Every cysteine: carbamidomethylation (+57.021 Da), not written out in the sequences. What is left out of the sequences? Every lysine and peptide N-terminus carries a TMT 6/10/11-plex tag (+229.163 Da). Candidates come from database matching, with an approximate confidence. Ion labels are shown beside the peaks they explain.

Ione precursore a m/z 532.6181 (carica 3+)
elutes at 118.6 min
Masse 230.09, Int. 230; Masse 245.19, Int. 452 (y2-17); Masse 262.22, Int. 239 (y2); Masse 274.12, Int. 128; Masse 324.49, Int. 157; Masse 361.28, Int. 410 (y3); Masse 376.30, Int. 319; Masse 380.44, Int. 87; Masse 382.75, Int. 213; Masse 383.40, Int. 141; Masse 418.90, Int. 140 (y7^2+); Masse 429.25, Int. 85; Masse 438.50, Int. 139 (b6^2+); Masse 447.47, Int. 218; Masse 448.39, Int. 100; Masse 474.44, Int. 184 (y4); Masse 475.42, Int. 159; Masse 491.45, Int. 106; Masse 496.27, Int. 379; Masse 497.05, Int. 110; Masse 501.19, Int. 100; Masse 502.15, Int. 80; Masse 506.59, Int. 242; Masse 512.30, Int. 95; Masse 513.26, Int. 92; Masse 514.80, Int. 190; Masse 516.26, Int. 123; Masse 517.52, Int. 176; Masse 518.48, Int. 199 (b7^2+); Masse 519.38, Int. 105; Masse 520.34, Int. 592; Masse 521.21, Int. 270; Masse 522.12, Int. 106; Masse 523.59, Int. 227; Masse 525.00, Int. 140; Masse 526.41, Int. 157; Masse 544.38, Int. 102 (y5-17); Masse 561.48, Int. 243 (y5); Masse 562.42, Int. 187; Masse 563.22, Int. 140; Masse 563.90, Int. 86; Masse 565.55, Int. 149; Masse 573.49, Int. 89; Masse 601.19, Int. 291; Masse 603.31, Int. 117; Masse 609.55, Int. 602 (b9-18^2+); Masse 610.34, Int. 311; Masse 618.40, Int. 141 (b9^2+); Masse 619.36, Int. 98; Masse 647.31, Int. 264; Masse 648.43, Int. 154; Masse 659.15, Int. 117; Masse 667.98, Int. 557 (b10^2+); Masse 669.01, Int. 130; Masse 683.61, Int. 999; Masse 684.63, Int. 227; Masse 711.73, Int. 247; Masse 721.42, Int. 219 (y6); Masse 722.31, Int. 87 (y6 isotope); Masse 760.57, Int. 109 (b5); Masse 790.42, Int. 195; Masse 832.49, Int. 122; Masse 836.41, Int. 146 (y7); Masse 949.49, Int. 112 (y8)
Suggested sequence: AAFQLDCSIVSR (prob. 99%)
Modifications: only the fixed ones
Theoretical neutral mass: 1594.8340 Da
Precursor error: -1.0 ppm
Explained intensity: 31%
Bond coverage: 7 of 11
Protein match: Immunoglobulin superfamily member 3 (IGSF3, O75054)
Precursor neutral mass: 1594.832 Da
Order taken from the database: A1-Q4, S11-R12

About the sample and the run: The origin of the sample is Homo sapiens. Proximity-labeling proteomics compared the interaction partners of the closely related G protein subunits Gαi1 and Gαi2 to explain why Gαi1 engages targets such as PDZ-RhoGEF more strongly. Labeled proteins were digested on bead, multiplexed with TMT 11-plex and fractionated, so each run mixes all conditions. Enzymatic digestion was performed using trypsin. Instrument = Orbitrap Fusion; fragmentation = CID. Fragment masses are of low resolution, good to about 0.5 m/z.